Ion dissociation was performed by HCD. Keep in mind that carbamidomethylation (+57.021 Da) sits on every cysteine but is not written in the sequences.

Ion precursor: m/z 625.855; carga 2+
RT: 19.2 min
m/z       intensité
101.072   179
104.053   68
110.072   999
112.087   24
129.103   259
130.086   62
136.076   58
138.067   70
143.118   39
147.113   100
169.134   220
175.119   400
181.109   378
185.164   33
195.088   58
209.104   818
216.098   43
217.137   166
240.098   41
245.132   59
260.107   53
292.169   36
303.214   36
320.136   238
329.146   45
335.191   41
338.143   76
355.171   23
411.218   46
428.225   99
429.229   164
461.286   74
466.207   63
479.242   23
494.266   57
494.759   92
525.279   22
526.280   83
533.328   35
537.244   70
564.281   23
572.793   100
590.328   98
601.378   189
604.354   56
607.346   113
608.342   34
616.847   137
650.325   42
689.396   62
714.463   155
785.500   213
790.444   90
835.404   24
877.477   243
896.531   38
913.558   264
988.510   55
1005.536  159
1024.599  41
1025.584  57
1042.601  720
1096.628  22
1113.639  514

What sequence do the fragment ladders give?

Precursor m/z 625.855 at 2+ works out to 1249.695 Da neutral mass.

y-ion series, C-terminus onward, starting at 19.018 (water plus a proton):
y1 175.119: +156.101 = R
y2 303.214: +128.095 = K
y? 601.378: +298.164 = a gap of unknown composition
y? 714.463: +113.085 = L/I
y? 785.500: +71.037 = A
y? 913.558: +128.058 = Q
y? 1042.601: +129.043 = E
y? 1113.639: +71.038 = A
Remainder from the last y ion to MH+: 137.06 = H

We read the b series from the N-terminus, starting from a proton (1.007):
b2 209.104: +208.097 = a gap, perhaps A + H
b3 338.143: +129.039 = E
b4 466.207: +128.064 = Q
b5 537.244: +71.037 = A
b6 650.325: +113.081 = L/I
b8 835.404: +185.079 = a gap, perhaps A + N, or G + Q
From the end of the b ladder to the whole peptide (MH+, less water): 397.29 = a gap of unknown composition

Between the cleavages of b 835.404 and y 303.214, by the precursor mass: 113.09 = L/I

These steps get as far as HAEQAL<gap 185.079>LKR, leaving the gaps open. I and L are not distinguished.

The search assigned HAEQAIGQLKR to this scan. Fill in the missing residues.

185.079 = GQ (calculated 185.080)
Calculated mass 1249.689 Da; observed 1249.695 Da.

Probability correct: 99%
Peak labels: imm Q 101.072, imm H 110.072, imm R-NH3 112.087, y1 175.119, a2 181.109, b2 209.104, y2 303.214, b3-H2O 320.136, int(AEQ) 329.146, b3 338.143, b4 466.207, b5 537.244, y5 601.378, prec-H2O 2+ 616.847, b6 650.325, y6 714.463, y7 785.500, b8 835.404, y8-NH3 896.531, y8 913.558, y9-H2O 1024.599, y9-NH3 1025.584, y9 1042.601, y10 1113.639